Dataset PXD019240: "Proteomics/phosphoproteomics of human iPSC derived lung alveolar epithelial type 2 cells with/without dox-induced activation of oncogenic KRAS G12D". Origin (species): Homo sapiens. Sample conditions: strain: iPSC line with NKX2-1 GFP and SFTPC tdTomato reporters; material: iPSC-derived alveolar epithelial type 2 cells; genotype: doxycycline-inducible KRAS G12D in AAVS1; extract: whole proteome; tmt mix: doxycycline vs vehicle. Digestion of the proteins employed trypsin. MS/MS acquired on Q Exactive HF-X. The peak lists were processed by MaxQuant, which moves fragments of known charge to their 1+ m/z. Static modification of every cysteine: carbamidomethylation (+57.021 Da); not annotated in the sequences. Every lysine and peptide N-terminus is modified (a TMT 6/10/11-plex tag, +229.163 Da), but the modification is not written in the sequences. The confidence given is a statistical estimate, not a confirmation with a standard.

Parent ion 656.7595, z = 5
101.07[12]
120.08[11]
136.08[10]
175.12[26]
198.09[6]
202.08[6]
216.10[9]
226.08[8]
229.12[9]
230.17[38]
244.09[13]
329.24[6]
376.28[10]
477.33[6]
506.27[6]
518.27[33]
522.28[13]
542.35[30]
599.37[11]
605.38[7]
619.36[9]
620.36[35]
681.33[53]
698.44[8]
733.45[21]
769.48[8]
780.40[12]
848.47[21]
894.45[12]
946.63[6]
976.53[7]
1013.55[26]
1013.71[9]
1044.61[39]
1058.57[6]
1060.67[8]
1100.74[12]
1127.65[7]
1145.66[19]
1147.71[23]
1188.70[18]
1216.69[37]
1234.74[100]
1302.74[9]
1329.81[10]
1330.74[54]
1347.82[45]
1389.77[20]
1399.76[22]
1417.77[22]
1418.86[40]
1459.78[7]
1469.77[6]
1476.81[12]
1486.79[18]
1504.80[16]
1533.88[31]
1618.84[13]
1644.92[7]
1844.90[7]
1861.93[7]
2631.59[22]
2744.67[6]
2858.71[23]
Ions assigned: imm. Q = 101.07 | imm. F = 120.08 | y1 = 175.12 | NT-H2O internal = 198.09 | NS internal = 202.08 | NT internal = 216.10 | cleaved tag = 230.17 | QD internal = 244.09 | b1 = 329.24 | y6 = 946.63 | b7 = 1044.61 | y7 = 1060.67 | b8-H2O = 1127.65 | b8 = 1145.66 | y8 = 1147.71 | a9 = 1188.70 | b9 = 1216.69 | y9 = 1234.74 | a10 = 1302.74 | y10-H2O = 1329.81 | b10 = 1330.74 | y10 = 1347.82 | a11 = 1389.77 | b11-H2O = 1399.76 | b11 = 1417.77 | y11 = 1418.86 | a12 = 1476.81 | b12-H2O = 1486.79 | b12 = 1504.80 | y12 = 1533.88 | b13 = 1618.84 | y13-NH3 = 1644.92 | b15-NH3 = 1844.90 | b15 = 1861.93
Top candidate: VLFRPSDTANSSNQDALSSNTSLKLR
Probability: 0.99
Monoisotopic mass: 3278.7625 Da
Backbone bonds with an ion: 16 of 25
From protein: ER membrane protein complex subunit 5 (MMGT1, Q8N4V1)
Residues: 99-124
Measured neutral mass: 3278.761 Da
Order not fixed by the main ion series: L2-D7, T21-L25